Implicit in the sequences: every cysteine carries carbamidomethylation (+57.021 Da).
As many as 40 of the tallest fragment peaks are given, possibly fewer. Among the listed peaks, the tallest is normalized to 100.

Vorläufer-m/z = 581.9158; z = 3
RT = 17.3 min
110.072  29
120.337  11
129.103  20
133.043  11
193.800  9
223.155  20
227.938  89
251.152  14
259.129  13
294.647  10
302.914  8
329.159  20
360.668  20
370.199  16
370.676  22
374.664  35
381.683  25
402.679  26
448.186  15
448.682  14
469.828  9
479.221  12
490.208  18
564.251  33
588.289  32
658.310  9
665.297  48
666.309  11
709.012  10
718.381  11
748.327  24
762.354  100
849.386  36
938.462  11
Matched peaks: 110.072 imm. H; 133.043 imm. C(cam); 223.155 a2; 251.152 b2; 259.129 b4^2; 294.647 b5^2; 370.199 b3-H2O; 374.664 b6^2; 381.683 y6^2; 448.186 b7^2; 490.208 y3-NH3; 564.251 y4; 588.289 b5; 665.297 y5; 748.327 b6; 762.354 y6; 849.386 y7
ID: HIHEACM[Oxidation]SPTGW[Dioxidation]NR [0.85]
Mods: oxidation on M7 and dioxidation on W12 | Molecular formula: C71H106N24O24S2 | Precursor mass error: +0.1 ppm | Bonds covered: 8 of 13 | Neutral mass: 1742.726 Da

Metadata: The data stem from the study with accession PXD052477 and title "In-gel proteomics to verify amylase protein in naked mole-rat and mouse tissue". Species listed for the study: Mus musculus and Heterocephalus glaber. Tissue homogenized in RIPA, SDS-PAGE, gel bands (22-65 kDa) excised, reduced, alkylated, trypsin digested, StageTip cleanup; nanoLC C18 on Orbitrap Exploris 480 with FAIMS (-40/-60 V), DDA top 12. Recorded for this sample: extract: in-gel tryptic digest. The protease here was trypsin. Fragmentation: HCD; instrument: Orbitrap Exploris 480.